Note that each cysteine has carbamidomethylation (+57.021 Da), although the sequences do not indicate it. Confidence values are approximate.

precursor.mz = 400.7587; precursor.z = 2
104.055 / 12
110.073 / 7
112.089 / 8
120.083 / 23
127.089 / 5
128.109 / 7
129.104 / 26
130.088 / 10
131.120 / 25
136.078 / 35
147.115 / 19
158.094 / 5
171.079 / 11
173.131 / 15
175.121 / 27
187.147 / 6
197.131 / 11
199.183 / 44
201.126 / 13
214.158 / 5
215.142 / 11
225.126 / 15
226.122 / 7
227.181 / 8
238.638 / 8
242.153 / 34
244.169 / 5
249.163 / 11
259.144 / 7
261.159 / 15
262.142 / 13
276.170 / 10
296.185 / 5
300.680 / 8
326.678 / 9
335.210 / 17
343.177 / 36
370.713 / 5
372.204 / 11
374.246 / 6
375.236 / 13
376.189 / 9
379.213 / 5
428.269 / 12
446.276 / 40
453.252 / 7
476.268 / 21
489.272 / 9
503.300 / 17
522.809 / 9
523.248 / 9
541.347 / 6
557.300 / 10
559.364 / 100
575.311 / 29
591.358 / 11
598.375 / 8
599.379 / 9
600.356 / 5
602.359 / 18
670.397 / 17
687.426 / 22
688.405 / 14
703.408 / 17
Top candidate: IQLAVTR
Conf.: 0.99
Modifications: none
Mass error: +14.0 ppm
From protein: Cation diffusion facilitator family transporter (RAK27_07845, A0AAW9K4F6)
Taxon: Carnobacterium maltaromaticum
What each peak is: 112.089 (R-NH3 immonium); 158.094 (y1-NH3); 175.121 (y1); 214.158 (a2); 225.126 (b2-NH3); 242.153 (b2); 259.144 (y2-NH3); 276.170 (y2); 335.210 (y6-H2O++); 375.236 (y3); 428.269 (y4-H2O); 446.276 (y4); 541.347 (y5-H2O); 559.364 (y5); 670.397 (y6-NH3); 687.426 (y6)

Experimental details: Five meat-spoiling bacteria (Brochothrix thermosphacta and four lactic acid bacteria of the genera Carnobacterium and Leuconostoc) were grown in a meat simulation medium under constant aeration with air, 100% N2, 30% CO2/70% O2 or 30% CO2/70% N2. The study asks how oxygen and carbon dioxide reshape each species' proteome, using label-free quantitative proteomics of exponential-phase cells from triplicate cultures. Sample details: material: bacterial cells; medium: meat simulation medium; time: exponential growth phase. The proteins had been digested by trypsin. Acquisition: HCD on Q Exactive HF-X.